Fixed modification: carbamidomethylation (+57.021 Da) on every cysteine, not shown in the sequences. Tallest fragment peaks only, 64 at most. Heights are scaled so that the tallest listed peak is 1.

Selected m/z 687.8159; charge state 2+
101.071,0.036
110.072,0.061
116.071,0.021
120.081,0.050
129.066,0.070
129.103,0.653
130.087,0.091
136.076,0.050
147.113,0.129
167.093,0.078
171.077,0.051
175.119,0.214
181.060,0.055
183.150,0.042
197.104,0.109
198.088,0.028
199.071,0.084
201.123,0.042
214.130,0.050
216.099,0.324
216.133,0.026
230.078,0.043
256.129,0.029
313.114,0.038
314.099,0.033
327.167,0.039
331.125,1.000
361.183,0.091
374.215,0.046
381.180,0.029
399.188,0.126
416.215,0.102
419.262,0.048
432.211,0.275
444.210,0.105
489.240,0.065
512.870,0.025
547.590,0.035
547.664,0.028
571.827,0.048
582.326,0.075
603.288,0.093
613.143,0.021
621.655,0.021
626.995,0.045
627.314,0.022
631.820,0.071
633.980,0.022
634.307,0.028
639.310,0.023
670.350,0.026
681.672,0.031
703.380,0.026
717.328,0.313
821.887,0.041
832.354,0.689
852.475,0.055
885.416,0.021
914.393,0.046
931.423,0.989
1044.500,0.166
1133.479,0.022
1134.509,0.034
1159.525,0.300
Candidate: TNDIVDNNQGER (prob. 99%)
Mods: none
Chemical formula: C53H87N19O24
Bonds covered: 9 of 11
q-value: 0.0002
Taxon: Trypanosoma brucei
Peak assignments: 175.119 (y1 +R), 361.183 (y3 +GE), 489.240 (y4 +Q), 603.288 (y5 +N), 717.328 (y6 +N), 832.354 (y7 +D), 931.423 (y8 +V), 1044.500 (y9 +I), 1159.525 (y10 +D), 216.099 (b2 +TN), 331.125 (b3 +D), 444.210 (b4 +I), 914.393 (y8-NH3), 198.088 (b2-H2O), 199.071 (b2-NH3), 313.114 (b3-H2O), 314.099 (b3-NH3), 416.215 (a4), 230.078 (int(ND)), 101.071 (imm(Q))

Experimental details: The sample analysed here came from Trypanosoma brucei. Sample details: material: cells; time: bloodstream form. Protease for the digest: trypsin. Note that the instrument was Q Exactive. Processing: isotope clusters collapsed and converted to charge 1; other peaks left as measured.